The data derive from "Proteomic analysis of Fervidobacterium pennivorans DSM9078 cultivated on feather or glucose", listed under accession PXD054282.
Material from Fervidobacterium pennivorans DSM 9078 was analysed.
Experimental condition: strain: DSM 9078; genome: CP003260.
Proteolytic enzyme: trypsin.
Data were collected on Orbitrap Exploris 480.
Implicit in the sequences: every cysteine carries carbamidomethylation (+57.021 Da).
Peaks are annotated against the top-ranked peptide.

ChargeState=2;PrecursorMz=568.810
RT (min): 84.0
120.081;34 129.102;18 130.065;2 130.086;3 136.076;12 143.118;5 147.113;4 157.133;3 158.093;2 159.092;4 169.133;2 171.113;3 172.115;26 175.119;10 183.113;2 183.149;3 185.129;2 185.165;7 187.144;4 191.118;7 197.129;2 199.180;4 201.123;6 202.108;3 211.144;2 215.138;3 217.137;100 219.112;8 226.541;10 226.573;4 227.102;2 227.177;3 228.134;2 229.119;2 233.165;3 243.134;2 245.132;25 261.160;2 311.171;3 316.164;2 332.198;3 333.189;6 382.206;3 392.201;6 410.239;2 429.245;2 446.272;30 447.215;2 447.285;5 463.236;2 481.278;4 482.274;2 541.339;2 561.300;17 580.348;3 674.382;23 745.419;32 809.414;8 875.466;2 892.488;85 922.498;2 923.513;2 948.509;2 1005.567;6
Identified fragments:
175.119: y1+
333.189: y3+
446.272: y4+
561.300: y5+
674.382: y6+
745.419: y7+
892.488: y8+
1005.567: y9+
245.132: b2+
392.201: b3+
463.236: b4+
158.093: y1-NH3+
316.164: y3-NH3+
429.245: y4-NH3+
875.466: y8-NH3+
217.137: a2+
143.118: internal IG-CO
157.133: internal AL-CO
171.113: internal IG
185.129: internal AL
191.118: internal FA-CO
201.123: internal LD-CO
219.112: internal FA
229.119: internal LD
233.165: internal IF-CO
261.160: internal IF
332.198: internal IFA
120.081: immonium F
Candidate: MIFALDIGTR (confidence 99%)
Modifications: none
Molecular formula: C51H85N13O14S
Calculated mass: 1135.6060 Da
From protein: Actin-like ATPase involved in cell division (Ferpe_0455, H9UAQ1)
Residues: 1-10